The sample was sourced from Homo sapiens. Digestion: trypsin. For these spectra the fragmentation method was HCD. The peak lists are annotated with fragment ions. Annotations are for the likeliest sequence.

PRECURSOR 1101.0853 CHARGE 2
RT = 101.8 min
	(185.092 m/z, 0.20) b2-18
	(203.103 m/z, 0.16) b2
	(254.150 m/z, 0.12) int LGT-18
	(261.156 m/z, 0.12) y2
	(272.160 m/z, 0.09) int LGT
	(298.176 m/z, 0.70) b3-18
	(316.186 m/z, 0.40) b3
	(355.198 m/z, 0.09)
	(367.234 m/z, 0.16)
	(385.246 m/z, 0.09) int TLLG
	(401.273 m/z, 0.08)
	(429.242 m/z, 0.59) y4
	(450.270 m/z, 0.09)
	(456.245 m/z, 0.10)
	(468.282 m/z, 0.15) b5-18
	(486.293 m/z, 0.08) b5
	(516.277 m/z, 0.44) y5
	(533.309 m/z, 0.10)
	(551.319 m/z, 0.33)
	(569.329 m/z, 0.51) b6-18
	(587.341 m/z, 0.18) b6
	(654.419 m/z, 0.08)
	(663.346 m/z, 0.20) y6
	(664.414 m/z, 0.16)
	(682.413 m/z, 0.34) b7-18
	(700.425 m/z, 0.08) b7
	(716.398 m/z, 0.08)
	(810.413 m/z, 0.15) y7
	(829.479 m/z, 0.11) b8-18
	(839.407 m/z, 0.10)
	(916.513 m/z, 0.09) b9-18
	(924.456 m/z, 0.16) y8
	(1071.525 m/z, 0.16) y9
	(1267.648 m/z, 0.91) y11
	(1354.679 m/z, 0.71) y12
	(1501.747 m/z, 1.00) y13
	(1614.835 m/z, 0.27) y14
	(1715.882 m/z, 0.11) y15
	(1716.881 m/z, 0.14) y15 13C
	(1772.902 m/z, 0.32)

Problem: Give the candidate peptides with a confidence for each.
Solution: TTLLGTIFSPVFNFFSPANK (very strong)

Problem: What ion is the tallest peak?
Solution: m/z 1501.747 is assigned as y13, that is, the last 13 residues (FSPVFNFFSPANK), charge 1+.

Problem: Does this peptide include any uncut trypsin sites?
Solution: None were missed.